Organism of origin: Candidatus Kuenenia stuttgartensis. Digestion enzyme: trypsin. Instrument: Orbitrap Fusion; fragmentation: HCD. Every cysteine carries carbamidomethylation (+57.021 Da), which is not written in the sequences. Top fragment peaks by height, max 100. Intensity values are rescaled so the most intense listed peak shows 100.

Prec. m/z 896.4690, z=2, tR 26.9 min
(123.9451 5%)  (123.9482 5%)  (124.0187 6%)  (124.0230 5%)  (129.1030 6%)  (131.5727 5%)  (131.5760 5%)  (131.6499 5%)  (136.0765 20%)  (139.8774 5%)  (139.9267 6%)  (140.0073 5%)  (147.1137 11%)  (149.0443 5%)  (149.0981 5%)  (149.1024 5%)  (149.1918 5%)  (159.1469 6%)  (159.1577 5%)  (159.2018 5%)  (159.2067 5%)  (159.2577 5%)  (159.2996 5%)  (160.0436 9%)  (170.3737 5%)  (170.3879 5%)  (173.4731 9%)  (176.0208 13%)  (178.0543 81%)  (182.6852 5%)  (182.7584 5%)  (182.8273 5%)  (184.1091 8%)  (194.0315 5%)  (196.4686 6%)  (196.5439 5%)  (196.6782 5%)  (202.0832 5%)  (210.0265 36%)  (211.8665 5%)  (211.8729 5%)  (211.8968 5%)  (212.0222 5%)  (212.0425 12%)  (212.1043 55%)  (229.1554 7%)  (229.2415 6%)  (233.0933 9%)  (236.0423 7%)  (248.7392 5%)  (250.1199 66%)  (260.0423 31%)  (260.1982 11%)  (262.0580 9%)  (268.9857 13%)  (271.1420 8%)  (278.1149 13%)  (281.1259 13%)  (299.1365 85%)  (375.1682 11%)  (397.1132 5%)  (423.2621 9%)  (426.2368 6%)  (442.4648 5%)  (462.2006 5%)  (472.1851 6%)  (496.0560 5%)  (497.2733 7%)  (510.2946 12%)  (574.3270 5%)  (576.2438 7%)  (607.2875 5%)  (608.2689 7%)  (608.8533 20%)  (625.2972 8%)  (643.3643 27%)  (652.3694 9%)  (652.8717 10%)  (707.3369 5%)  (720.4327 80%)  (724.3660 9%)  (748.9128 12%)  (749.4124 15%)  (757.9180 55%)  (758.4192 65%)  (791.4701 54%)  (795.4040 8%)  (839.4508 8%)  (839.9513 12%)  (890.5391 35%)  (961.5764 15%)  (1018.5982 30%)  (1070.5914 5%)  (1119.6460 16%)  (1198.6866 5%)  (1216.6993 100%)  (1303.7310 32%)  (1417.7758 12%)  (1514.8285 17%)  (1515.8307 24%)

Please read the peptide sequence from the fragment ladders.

The precursor is at m/z 896.4690, its charge is 2+, and its neutral mass is 1790.923 Da.

y ions read from the C-terminal end; the starting point is water plus a proton (19.018):
y1 147.1137: +128.0959 = K
y2 260.1982: +113.0845 = L/I
y3 423.2621: +163.0639 = Y
y4 510.2946: +87.0325 = S
y6 720.4327: +210.1381 = a gap (could be L/I + P, in either order)
y7 791.4701: +71.0374 = A
y8 890.5391: +99.0690 = V
y9 961.5764: +71.0373 = A
y10 1018.5982: +57.0218 = G
y11 1119.6460: +101.0478 = T
y12 1216.6993: +97.0533 = P
y13 1303.7310: +87.0317 = S
y14 1417.7758: +114.0448 = N
y15 1514.8285: +97.0527 = P
Gap between the last y ion and the whole peptide (MH+): 277.10 = a gap (could be N + Y, in either order)

b series, reading in from the N-terminus, initial value a proton (1.007):
b2 278.1149: +277.1076 = a gap (could be N + Y, in either order)
b3 375.1682: +97.0533 = P
b5 576.2438: +201.0756 = a gap (could be N + S, in either order)

Partial sequence: [gap 277.1076]PNSPTGAVA[gap 210.1381]SYLK. L is written for L/I.

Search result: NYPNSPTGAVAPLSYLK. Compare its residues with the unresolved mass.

NY weighs 277.106, for the gap of 277.1076.
PL weighs 210.137, for the gap of 210.1381.
The peptide's calculated mass is 1790.920 Da.

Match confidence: firm
Peak identities:
129.1030 → y1-H2O
136.0765 → Y immonium
147.1137 → y1
184.1091 → internal-PN-CO
202.0832 → internal-NS
212.1043 → internal-PN
250.1199 → a2
260.1982 → y2
278.1149 → b2
281.1259 → internal-PNS-H2O
299.1365 → internal-PNS
375.1682 → b3
423.2621 → y3
426.2368 → internal-PTGAV
462.2006 → internal-YPNS
472.1851 → b4-NH3
497.2733 → internal-PTGAVA
510.2946 → y4
574.3270 → internal-PLSYL
576.2438 → b5
608.8533 → y12²⁺
643.3643 → y13-H2O²⁺
652.3694 → y13²⁺
652.8717 → y13²⁺ M+1
720.4327 → y6
748.9128 → y15-H2O²⁺
749.4124 → y15-H2O²⁺ M+1
757.9180 → y15²⁺
758.4192 → y15²⁺ M+1
791.4701 → y7
839.4508 → y16²⁺
839.9513 → y16²⁺ M+1
890.5391 → y8
961.5764 → y9
1018.5982 → y10
1119.6460 → y11
1198.6866 → y12-H2O
1216.6993 → y12
1303.7310 → y13
1417.7758 → y14
1514.8285 → y15
1515.8307 → y15 M+1